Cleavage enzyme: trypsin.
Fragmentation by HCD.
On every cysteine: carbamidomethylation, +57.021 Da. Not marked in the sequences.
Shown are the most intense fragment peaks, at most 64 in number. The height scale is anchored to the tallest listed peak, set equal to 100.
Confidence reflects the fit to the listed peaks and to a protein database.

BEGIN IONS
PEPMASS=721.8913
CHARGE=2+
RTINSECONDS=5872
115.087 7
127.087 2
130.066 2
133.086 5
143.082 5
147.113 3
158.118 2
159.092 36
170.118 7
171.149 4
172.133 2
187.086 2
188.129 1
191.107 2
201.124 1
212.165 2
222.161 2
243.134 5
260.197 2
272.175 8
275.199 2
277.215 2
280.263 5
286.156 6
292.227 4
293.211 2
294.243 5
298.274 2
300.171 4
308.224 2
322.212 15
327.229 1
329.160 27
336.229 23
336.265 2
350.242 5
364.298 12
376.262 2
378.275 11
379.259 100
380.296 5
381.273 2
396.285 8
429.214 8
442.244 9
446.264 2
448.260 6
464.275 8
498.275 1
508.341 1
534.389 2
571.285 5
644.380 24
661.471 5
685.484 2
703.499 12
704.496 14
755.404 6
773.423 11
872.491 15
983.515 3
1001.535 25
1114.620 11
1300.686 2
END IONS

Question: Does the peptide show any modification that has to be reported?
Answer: Yes, list carbamylation on the N-terminus.

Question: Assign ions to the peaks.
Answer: immonium W = 159.092, b2 = 329.160, y9 = 1001.535, y6 = 644.380, y8 = 872.491, y7 = 773.423, y10 = 1114.620, b3 = 442.244, internal-WLE = 429.214, a1 = 115.087, y7-H2O = 755.404, y4 = 448.260, b4 = 571.285, b1 = 143.082, y9-H2O = 983.515, y1 = 147.113, y2 = 260.197, y11 = 1300.686, internal-PVGML = 498.275

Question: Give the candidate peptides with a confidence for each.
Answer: [Carbamyl]-VWLEVEPVGMLK 0.99

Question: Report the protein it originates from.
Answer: Cell surface glycoprotein MUC18 (MCAM, P43121), residues 252 to 263.

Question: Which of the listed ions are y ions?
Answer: y1, y2, y4, y6, y7, y8, y9, y10 and y11.